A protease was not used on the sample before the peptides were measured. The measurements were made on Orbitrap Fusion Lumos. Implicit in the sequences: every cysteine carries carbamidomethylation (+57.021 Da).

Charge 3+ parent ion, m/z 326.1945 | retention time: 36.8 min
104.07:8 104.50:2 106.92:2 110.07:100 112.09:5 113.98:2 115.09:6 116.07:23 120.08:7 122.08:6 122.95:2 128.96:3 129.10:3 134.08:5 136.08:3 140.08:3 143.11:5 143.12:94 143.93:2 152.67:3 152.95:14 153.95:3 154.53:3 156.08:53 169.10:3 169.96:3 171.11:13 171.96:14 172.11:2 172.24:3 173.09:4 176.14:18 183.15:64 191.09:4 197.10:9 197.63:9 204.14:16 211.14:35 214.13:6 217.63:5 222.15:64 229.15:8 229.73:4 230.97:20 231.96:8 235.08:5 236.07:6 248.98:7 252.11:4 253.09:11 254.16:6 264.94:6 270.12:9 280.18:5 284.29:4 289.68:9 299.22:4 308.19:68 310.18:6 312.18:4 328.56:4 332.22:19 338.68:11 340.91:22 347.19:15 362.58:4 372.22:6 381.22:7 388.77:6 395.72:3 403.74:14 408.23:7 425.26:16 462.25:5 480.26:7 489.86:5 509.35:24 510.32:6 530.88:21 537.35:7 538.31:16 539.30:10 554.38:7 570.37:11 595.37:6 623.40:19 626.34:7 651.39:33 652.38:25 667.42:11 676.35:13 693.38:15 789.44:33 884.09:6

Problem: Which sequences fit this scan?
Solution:
* GLLGRPINH, confident

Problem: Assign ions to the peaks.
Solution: 110.07 -> H immonium | 112.09 -> R-17 immonium | 143.12 -> a2 | 156.08 -> y1 | 171.11 -> b2 | 252.11 -> y2-18 | 253.09 -> y2-17 | 270.12 -> y2 | 338.68 -> y6-17(2+) | 347.19 -> y6(2+) | 403.74 -> y7(2+) | 480.26 -> y4 | 676.35 -> y6-17 | 693.38 -> y6 | 789.44 -> y7-17

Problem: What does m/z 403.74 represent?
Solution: You are looking at y7(2+) at m/z 403.74, which corresponds to the last 7 residues (LGRPINH), charge 2+.

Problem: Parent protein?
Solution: DET1 homolog (DET1, Q7L5Y6), residues 504 to 512.